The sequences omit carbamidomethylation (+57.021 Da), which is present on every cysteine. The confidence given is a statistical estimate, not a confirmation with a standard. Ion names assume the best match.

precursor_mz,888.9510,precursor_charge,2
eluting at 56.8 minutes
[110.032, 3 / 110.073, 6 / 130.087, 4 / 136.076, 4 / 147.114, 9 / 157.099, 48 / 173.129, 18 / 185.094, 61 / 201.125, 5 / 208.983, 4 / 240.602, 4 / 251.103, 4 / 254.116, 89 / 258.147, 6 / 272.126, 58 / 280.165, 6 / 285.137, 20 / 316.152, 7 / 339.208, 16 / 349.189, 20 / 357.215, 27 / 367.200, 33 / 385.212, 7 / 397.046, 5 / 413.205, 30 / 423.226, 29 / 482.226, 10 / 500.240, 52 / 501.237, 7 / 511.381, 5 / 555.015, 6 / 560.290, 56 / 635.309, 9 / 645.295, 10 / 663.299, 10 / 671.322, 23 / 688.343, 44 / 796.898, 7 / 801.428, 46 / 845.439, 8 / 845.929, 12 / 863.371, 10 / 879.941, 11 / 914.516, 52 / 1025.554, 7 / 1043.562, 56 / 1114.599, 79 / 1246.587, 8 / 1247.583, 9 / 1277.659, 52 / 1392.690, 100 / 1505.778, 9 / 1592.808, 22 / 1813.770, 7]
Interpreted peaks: 147.114 y1 +K | 423.226 y3 +FE | 560.290 y4 +H | 688.343 y5 +Q | 801.428 y6 +L | 914.516 y7 +L | 1043.562 y8 +E | 1114.599 y9 +A | 1277.659 y10 +Y | 1392.690 y11 +D | 1505.778 y12 +I | 1592.808 y13 +S | 796.898 y13 2+ | 845.439 y14 2+ +P | 185.094 b2 +SP | 272.126 b3 +S | 385.212 b4 +I | 500.240 b5 +D | 663.299 b6 +Y | 130.087 y1-NH3 | 258.147 y2-H2O | 671.322 y5-NH3 | 1025.554 y8-H2O | 254.116 b3-H2O | 367.200 b4-H2O | 482.226 b5-H2O | 645.295 b6-H2O | 157.099 a2 | 357.215 a4 | 635.309 a6 | 879.941 parent-H2O 2+ | 173.129 internal-SI-CO | 201.125 internal-SI | 285.137 internal-HF | 316.152 internal-SID | 413.205 internal-PSID | 110.073 Imm-H | 136.076 Imm-Y
Best hit: SPSIDYAELLQHFEK (0.99)
Molecular formula: C81H121N19O26; Precursor mass error: +8.1 ppm; Explained intensity: 90%; Backbone bonds with an ion: 13 of 14; Source protein: Protein VAC14 homolog (VAC14, Q08AM6); Location: 743-757; Species: Homo sapiens; Observed mass: 1775.887 Da; Order taken from the database: F13-E14

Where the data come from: This one is from Homo sapiens. Fragmentation used: HCD.